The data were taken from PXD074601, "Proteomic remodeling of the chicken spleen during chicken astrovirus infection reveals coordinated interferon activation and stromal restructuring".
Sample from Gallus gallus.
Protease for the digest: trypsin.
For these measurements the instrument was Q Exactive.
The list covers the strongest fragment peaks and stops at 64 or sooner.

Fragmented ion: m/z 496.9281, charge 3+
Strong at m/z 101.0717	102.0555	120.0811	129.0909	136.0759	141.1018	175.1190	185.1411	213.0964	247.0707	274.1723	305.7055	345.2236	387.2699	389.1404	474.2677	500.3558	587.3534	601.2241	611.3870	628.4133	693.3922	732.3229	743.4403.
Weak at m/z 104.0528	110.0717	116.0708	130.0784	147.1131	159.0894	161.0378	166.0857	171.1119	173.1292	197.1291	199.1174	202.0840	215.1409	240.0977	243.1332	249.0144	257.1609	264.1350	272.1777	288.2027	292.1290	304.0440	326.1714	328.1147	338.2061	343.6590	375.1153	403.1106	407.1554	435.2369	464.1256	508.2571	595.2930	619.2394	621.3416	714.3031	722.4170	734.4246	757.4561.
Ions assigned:
a1+	101.0717
immonium E	102.0555
immonium Y	136.0759
y1+	175.1190
y2-NH3+	257.1609
a2+	264.1350
b2+	292.1290
int(PDL)	326.1714
int(DPD)	328.1147
y3+	387.2699
b3+	407.1554
y4+	500.3558
b5-H2O+	601.2241
y5-NH3+	611.3870
b5+	619.2394
y5+	628.4133
b6-H2O+	714.3031
b6+	732.3229
y6+	757.4561
Possible identities:
1. QYDPDLEQLLVR | 99%
Modifications: none
Molecular formula: C66H105N17O22
Theoretical neutral mass: 1487.7620 Da
Precursor mass error: +0.3 ppm
Share of listed intensity explained: 44%
Bonds covered: 8 of 11
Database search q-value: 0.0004
Residues the ladder does not order: Q1-Y2, P4-D5, L10-V11